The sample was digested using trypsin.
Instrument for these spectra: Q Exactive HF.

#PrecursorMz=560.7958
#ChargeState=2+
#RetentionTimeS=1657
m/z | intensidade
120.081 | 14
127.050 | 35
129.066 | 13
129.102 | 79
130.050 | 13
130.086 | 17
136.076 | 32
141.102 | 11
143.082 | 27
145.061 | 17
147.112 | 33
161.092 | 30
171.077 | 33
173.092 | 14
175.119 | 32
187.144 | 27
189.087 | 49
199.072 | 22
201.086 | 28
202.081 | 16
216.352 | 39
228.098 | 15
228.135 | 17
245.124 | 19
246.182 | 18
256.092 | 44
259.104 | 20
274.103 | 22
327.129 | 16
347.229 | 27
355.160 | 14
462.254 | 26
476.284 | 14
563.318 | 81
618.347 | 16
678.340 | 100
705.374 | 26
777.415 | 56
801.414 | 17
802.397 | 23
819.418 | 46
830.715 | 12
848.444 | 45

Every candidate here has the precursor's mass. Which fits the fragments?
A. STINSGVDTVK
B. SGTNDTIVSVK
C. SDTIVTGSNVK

Answer: A, STINSGVDTVK. b and y ion matches: 8 for A, 3 for B and 2 for C.

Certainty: high, 99%
Ion assignments: 129.10 (y1-H2O+) | 189.09 (b2+) | 819.42 (y8+) | 147.11 (y1+) | 171.08 (b2-H2O+) | 161.09 (a2+) | 347.23 (y3+) | 705.37 (y7+) | 462.25 (y4+) | 802.40 (y8-NH3+) | 259.10 (internal NSG) | 246.18 (y2+) | 130.09 (y1-NH3+) | 801.41 (y8-H2O+) | 618.35 (y6+)